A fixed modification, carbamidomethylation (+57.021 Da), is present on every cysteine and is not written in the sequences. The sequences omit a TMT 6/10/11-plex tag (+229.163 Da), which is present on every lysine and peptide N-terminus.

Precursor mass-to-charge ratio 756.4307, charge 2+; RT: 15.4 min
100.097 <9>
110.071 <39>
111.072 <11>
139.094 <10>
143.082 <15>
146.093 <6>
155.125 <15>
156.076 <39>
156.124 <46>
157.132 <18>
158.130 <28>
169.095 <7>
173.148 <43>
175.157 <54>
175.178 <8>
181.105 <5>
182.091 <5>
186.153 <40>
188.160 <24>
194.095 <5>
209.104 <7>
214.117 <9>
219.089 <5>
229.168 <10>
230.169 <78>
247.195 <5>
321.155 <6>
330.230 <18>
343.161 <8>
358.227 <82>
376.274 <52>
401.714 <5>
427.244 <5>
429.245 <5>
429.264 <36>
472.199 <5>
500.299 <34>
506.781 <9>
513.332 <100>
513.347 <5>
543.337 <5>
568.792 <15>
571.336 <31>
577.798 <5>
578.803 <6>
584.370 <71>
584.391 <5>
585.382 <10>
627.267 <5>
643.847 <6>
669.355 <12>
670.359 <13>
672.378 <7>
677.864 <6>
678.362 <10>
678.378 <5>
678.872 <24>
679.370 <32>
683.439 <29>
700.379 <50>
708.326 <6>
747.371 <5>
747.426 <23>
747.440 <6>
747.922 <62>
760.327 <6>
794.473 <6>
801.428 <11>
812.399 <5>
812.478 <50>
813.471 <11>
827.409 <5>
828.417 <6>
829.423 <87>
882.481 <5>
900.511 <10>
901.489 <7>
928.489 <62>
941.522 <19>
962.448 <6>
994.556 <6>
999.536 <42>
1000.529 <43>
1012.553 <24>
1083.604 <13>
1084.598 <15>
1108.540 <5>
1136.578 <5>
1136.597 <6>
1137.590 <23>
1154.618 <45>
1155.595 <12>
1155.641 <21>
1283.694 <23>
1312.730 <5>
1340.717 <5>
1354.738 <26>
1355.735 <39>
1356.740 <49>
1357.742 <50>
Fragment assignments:
376.27 y_1
513.33 y_2
584.37 y_3
683.44 y_4
812.48 y_5
941.52 y_6
1012.55 y_7
506.78 y_7++
1083.60 y_8
1154.62 y_9
358.23 b_1
429.26 b_2
500.30 b_3
571.34 b_4
700.38 b_5
829.42 b_6
928.49 b_7
999.54 b_8
1136.60 b_9
568.79 b_9++
794.47 y_5-H2O
994.56 y_7-H2O
1137.59 y_9-NH3
812.40 b_6-NH3
330.23 a_1
801.43 a_6
747.43 parent-H2O++
747.92 parent-NH3++
143.08 int(AA)
209.10 int(AH)
214.12 int(AAA)
343.16 int(AAAE)
110.07 imm H
230.17 whole tag
1084.60 y_8 isotope
Likeliest peptide: QAAAEEVAHK
ID confidence: confident
PTMs: only the fixed ones | Molecular formula: C60[13C]8H112N16[15N]2O20 | Share of listed intensity explained: 56% | Measured neutral mass: 1510.847 Da | Specificity: one end was not made by the enzyme

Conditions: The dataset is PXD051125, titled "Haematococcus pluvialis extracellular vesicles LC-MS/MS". Conditions of this sample: organism: Haematococcus pluvialis; material: extracellular vesicles from culture medium; treatment: high light (350 µmol/m2/s) and sodium acetate (45 mM) stress; extract: exosome protein extraction kit, tryptic peptides; method: TMT labelling, HPLC fractionation, LC-MS/MS. Proteins were digested with trypsin.